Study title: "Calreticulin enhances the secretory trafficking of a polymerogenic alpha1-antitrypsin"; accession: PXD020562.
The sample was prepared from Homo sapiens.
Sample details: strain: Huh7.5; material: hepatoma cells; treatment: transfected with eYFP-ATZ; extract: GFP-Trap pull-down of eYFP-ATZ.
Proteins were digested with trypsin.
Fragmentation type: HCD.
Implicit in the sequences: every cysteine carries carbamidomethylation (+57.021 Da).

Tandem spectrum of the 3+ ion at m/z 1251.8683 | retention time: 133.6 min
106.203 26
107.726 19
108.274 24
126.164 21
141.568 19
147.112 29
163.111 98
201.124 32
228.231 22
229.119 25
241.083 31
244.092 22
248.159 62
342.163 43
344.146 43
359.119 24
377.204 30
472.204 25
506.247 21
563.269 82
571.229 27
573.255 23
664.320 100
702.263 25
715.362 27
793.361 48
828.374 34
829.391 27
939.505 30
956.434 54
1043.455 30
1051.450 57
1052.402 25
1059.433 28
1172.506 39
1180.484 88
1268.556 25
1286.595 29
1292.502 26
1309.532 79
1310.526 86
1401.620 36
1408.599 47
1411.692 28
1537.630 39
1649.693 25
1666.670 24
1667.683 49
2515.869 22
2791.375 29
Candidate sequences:
  MADIDNK(ac)EQSELDQDLDDVEEVEEEETGEETK	65%
  (ac)-MADIDNKEQSELDQDLDDVEEVEEEETGEETK	25%
Organism: Homo sapiens
Precursor neutral mass: 3752.583 Da
Assigned peaks for the first candidate:
| m/z | ion |
|---|---|
| 147.112 | y1 |
| 248.159 | y2 |
| 377.204 | y3 |
| 506.247 | y4 |
| 563.269 | y5 |
| 664.320 | y6 |
| 793.361 | y7 |
| 1051.450 | y9 |
| 1180.484 | y10 |
| 1408.599 | y12 |
| 1537.630 | y13 |
| 1059.433 | b18²⁺ |
| 344.146 | internal-DID |
| 359.119 | internal-DQD |
| 472.204 | internal-LDQD |